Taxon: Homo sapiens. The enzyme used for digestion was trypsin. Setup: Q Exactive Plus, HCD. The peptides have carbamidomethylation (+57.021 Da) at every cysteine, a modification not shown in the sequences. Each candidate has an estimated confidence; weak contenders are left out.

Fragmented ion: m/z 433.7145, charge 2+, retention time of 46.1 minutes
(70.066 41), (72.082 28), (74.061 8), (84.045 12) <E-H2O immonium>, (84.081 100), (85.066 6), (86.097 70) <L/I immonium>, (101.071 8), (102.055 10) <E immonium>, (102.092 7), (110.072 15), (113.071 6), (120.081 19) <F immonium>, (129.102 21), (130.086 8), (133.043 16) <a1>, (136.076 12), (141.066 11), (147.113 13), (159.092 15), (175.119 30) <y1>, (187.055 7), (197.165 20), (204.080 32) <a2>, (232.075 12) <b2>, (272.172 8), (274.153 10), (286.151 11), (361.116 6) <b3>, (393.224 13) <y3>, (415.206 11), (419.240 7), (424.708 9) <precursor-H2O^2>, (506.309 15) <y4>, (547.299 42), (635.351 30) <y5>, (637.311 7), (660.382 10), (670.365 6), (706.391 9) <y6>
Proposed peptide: CAEIFAR
Match probability: 99%
Elemental formula: C37H59N11O11S | Calculated monoisotopic mass: 865.4116 Da | Share of listed intensity explained: 39% | Bonds covered: 5 of 6 | Protein's organism: Homo sapiens | Observed mass: 865.414 Da | Stretches of unproven order: F5-A6